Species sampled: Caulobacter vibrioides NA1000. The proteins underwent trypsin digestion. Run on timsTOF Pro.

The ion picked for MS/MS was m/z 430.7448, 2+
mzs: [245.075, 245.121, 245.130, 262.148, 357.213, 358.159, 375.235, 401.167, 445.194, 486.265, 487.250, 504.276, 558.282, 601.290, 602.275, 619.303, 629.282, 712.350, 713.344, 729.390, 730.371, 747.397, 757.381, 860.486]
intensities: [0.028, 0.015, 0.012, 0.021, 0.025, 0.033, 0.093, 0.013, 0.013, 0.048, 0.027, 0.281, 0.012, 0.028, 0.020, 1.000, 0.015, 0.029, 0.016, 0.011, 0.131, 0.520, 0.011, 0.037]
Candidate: IKDELSR (confidence 99%)
Mods: none; Monoisotopic mass: 859.4763 Da; Error: -1.5 ppm; Explained intensity: 96%; Cleavages seen: 5 of 6; Organism: Caulobacter vibrioides; Observed mass: 859.475 Da
Ions assigned:
262.148	y2
375.235	y3
504.276	y4
619.303	y5
747.397	y6
357.213	b3
486.265	b4
245.121	y2-17
487.250	y4-17
601.290	y5-18
602.275	y5-17
729.390	y6-18
730.371	y6-17
860.486	prec
245.075	internal DE
358.159	internal DEL
445.194	internal DELS